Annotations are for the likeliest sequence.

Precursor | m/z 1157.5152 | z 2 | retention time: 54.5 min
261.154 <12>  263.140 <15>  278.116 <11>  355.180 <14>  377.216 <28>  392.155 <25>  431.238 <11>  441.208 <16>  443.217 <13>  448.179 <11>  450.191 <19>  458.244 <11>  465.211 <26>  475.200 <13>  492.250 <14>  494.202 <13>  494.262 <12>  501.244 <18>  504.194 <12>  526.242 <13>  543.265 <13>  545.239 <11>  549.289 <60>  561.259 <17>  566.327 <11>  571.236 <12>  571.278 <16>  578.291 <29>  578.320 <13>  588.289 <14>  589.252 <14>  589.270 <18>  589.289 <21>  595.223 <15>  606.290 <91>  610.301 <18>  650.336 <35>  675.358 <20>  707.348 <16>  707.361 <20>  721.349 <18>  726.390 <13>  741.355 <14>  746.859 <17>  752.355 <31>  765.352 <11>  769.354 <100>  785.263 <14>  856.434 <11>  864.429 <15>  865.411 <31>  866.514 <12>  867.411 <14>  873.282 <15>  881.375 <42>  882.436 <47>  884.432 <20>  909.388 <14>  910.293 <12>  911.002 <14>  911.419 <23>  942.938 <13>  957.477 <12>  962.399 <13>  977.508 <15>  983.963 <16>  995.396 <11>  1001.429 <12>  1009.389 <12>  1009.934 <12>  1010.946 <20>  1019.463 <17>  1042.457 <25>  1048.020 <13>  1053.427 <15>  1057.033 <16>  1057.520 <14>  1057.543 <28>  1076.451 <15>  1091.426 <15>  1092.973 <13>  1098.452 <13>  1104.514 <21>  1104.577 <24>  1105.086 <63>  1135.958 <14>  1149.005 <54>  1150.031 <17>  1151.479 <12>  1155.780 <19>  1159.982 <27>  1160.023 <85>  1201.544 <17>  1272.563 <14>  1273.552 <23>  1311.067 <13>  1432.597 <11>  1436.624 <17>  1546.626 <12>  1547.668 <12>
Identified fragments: {"b6": 769.354, "b5": 606.290, "y5": 549.289, "p-NH3²⁺": 1149.005, "b7": 882.436, "y6": 650.336, "b7-NH3": 865.411, "a5": 578.291, "b3": 392.155, "y16²⁺": 911.419, "y7": 707.361, "b5-NH3": 589.270, "b7-H2O": 864.429, "a6": 741.355, "y12": 1272.563, "YNTL internal": 492.250, "b4-H2O": 475.200, "b2": 278.116, "y13": 1432.597}
Candidate sequences:
1. NYNTLYIC(+57.02)GTDEYGTATETK - confident
Mods: carbamidomethylation on C8
Calculated mass: 2313.0107 Da
Error: +2.2 ppm
Precursor neutral mass: 2313.016 Da
Stretches of unproven order: N1-Y2, G9-Y13, A16-K20

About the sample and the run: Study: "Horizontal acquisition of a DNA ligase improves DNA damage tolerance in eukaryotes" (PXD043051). The sample under study is from Adineta vaga. The sample: material: whole animal soluble protein extract. Proteins were cut into peptides with trypsin. Acquisition was done on timsTOF Pro.